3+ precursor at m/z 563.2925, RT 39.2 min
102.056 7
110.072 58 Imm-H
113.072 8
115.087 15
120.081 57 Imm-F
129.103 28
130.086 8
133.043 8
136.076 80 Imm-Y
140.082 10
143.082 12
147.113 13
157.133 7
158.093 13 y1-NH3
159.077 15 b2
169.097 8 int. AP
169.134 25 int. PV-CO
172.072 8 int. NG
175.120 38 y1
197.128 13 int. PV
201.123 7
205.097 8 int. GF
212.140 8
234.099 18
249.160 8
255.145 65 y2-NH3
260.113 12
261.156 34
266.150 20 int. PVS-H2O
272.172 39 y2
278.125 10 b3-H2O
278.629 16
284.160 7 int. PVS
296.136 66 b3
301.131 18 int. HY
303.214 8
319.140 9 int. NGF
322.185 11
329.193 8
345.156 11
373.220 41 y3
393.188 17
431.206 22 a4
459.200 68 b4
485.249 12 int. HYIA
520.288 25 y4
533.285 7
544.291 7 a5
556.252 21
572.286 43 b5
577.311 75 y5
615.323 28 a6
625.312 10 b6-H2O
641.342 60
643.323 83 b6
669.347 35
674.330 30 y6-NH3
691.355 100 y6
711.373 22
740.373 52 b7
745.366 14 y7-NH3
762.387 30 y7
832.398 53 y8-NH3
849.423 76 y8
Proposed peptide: GTHYIAPVSANGFTPR, confident
PTMs: none | Elemental formula: C76H114N22O22 | Calculated monoisotopic mass: 1686.8478 Da | Mass error: +4.7 ppm | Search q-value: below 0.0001

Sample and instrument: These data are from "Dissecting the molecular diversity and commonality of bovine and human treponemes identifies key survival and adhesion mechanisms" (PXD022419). Sample conditions: material: cell pellet. Enzyme: trypsin. What were the spectra measured on? Q Exactive.